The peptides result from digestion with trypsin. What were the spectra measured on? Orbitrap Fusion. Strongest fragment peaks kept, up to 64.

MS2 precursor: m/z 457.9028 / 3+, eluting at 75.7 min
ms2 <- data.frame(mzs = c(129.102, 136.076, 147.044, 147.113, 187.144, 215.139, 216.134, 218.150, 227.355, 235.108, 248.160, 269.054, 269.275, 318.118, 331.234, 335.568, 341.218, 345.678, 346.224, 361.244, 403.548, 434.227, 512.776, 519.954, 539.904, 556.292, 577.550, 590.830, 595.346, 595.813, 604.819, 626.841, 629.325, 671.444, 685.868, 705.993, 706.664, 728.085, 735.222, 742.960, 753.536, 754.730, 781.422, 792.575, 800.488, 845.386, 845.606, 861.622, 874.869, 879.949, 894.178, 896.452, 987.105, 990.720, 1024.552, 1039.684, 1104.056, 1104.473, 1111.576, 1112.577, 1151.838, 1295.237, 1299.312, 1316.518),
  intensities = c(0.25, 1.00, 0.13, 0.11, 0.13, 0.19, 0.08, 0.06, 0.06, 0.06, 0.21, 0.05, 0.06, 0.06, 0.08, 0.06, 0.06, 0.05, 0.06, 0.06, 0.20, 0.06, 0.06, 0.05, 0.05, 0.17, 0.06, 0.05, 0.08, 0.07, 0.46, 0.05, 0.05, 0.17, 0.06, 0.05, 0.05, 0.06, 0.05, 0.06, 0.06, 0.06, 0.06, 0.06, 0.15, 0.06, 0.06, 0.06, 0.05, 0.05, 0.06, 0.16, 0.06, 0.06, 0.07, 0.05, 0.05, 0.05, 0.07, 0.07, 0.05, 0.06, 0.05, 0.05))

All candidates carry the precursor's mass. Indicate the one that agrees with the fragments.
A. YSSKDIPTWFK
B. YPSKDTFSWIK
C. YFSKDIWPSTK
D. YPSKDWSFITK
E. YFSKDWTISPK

YPSKDWSFITK, option D. Matched ions (b and y): 2 for A, 8 for B, 3 for C, 11 for D and 2 for E.

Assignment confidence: 99%
Fragment matches: {"129.102": "y1-18", "136.076": "imm. Y", "147.113": "y1", "187.144": "internal IT-28", "215.139": "internal IT", "216.134": "internal SK", "235.108": "internal SF", "248.160": "y2", "361.244": "y3", "403.548": "y10(3+)", "512.776": "y8(2+)", "556.292": "y9(2+)", "595.346": "y5", "595.813": "y10-18(2+)", "604.819": "y10(2+)", "781.422": "y6", "896.452": "y7", "1024.552": "y8", "1111.576": "y9", "1112.577": "y9 isotope"}